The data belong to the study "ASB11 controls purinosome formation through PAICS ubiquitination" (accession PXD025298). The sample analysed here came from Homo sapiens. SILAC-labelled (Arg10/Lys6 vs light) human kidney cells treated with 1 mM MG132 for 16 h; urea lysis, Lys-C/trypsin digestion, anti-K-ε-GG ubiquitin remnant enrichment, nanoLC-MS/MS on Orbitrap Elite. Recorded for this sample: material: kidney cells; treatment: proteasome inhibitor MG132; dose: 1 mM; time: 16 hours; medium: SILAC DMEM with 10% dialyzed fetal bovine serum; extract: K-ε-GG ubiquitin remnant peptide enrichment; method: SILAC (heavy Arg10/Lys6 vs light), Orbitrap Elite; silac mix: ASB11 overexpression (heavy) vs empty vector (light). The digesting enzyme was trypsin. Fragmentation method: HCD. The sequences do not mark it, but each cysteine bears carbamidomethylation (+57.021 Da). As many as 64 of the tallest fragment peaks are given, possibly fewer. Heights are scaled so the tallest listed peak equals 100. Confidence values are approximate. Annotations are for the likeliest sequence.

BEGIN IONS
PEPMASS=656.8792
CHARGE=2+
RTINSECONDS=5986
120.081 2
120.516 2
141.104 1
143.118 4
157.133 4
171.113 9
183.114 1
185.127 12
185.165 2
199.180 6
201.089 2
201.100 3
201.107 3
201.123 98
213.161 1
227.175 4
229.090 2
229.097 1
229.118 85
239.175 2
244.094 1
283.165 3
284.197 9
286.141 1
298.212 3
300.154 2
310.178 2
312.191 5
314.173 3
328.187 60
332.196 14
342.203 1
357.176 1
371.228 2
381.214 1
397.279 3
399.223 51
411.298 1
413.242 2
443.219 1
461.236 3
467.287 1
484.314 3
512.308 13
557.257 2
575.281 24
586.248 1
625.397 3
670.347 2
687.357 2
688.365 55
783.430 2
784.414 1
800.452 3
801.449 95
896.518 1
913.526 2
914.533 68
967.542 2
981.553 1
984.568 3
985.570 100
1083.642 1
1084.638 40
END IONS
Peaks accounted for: y1 at 185.127; y2 at 332.196; y3 at 461.236; y4 at 575.281; y5 at 688.365; y6 at 801.449; y7 at 914.533; y8 at 985.570; y9 at 1084.638; b2 at 229.118; b3 at 328.187; b4 at 399.223; b5 at 512.308; b6 at 625.397; b9 at 981.553; y7-H2O at 896.518; b3-H2O at 310.178; b4-H2O at 381.214; a2 at 201.123; a4 at 371.228; a5 at 484.314; internal VA-CO at 143.118; internal VA at 171.113; internal IV-CO at 185.165; internal II-CO at 199.180; internal IV at 213.161; internal II at 227.175; internal NE at 244.094; internal IVA at 284.197; internal AII at 298.212; internal LNE at 357.176; internal IVAI at 397.279; internal AIIL at 411.298; imm F at 120.081
Possible identities:
  DIVAIILNEFR[+10.0083], high, 99%
Mods: a heavy SILAC label on R11; Mass error: +0.9 ppm; Backbone bonds with an ion: 9 of 10; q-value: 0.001; From protein: DNA primase large subunit (PRIM2, P49643); Residues: 213-223; Species: Homo sapiens; Precursor neutral mass: 1311.744 Da